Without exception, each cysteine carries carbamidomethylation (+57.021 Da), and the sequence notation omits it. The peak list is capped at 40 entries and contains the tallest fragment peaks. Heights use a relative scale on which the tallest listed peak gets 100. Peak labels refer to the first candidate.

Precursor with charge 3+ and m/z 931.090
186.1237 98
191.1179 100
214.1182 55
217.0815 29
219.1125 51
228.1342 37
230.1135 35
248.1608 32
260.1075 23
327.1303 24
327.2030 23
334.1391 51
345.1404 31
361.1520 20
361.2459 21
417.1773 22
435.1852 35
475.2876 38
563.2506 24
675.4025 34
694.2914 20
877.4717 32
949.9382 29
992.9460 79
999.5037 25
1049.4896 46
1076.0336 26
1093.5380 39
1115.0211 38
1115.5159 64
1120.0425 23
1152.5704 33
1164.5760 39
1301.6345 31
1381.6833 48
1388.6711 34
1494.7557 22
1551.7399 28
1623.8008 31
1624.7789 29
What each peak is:
248.1608 y2 +TK
361.2459 y3 +L
475.2876 y4 +N
675.4025 y6 +SI
877.4717 y8 +SD
1093.5380 y10 +TD
1164.5760 y11 +A
1301.6345 y12 +H
1388.6711 y13 +S
1551.7399 y14 +Y
992.9460 y18²⁺
1049.4896 y19²⁺ +I
1115.0211 y20²⁺ +M
219.1125 b2 +AF
334.1391 b3 +D
435.1852 b4 +T
563.2506 b5 +Q
694.2914 b6 +M
417.1773 b4-H2O
191.1179 a2
217.0815 int(DT)
228.1342 int(IN)
230.1135 int(TQ)
260.1075 int(QM)
327.1303 int(DTQ-H2O)
345.1404 int(DTQ)
361.1520 int(TQM)
1115.5159 y20²⁺ M+1
ID: AFDTQMISSMQYSHATDSDSINLTK - 99%
PTMs: none
Calculated mass: 2790.2477 Da
Intensity explained: 70%
Cleavages seen: 16 of 24
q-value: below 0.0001
From protein: Uncharacterized protein (B9G79_04265, A0A1Z3N5Z1)
Location: 173-197
Organism: Bdellovibrio bacteriovorus
Neutral mass: 2790.248 Da
Stretches of unproven order: A1-F2, S8-Q11, T16-D17, S18-D19, S20-I21, T24-K25

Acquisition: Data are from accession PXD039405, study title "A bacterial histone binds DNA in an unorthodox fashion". Conditions of this sample: organism: Bdellovibrio bacteriovorus; material: cells; extract: whole cell extract; method: Q Exactive, HCD, 120 min gradient. The proteins were cleaved with trypsin. The peptide ions were fragmented by HCD.